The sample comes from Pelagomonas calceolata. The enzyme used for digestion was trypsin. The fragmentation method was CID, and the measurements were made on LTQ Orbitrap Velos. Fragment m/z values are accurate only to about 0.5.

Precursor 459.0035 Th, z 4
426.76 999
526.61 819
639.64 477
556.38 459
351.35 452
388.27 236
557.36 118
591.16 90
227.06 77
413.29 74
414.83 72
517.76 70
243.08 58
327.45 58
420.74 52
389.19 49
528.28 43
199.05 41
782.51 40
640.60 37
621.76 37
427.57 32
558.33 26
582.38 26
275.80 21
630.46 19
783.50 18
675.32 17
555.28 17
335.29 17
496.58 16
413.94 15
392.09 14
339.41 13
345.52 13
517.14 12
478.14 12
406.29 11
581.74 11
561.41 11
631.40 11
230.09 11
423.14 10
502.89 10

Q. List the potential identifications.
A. {"(+229.16)-SAPAPEPEPSRRPGR": "99%"}

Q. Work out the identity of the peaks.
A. y(9)+++ = 351.35; b(2) = 388.27; b(2) 13C = 389.19; y(7)++ = 413.29; y(11)+++ = 426.76; y(9)++ = 526.61; b(4) = 556.38; b(4) 13C = 557.36; y(10)++ = 591.16; y(11)++ = 639.64; b(6) = 782.51; b(6) 13C = 783.50

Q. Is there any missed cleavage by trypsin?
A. 1, namely after R11.